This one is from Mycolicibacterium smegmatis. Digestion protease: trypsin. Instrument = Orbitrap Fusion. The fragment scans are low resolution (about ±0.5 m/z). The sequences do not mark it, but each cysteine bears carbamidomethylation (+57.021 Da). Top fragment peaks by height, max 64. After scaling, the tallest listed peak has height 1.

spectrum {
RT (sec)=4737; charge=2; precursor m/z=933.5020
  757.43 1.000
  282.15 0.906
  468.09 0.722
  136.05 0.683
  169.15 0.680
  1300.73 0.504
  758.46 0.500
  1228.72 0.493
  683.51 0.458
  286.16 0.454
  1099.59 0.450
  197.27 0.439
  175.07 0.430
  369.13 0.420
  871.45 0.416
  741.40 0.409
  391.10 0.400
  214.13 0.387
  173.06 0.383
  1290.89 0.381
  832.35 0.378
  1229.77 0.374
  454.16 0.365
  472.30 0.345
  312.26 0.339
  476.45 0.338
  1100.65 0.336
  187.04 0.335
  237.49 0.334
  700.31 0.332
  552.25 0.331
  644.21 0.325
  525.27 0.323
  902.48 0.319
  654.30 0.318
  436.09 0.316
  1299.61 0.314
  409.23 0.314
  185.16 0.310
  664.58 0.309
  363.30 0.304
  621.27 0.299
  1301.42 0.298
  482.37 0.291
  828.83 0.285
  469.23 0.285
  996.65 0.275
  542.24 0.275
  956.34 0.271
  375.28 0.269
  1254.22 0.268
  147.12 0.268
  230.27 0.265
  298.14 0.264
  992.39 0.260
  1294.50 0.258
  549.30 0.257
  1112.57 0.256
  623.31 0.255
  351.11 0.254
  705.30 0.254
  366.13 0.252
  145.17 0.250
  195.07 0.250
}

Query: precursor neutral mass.
Taking the proton mass 1.00728 off the m/z and then multiplying by 2 gives 1864.989 Da.

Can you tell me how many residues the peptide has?
It has 18 residues.

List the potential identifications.
1. IGDPALAETQLGPVISER - 0.99

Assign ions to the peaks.
mz,ion
175.07,y1+
286.16,b3+
366.13,b4-NH3+
391.10,y3+
454.16,b5+
549.30,b6-H2O+
621.27,b7-NH3+
700.31,y6+
757.43,y7+
758.46,y7+ isotope
1099.59,y10+
1100.65,y10+ isotope
1228.72,y11+
1229.77,y11+ isotope
1299.61,y12+

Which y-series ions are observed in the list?
y1, y3, y6, y7, y10, y11 and y12.

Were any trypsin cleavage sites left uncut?
None were missed.

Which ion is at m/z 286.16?
Peak m/z 286.16 -> b3+: the first 3 residues (IGD), charge 1+.

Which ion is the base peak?
Ion: y7+. m/z: 757.43. Corresponds to the last 7 residues (GPVISER), charge 1+.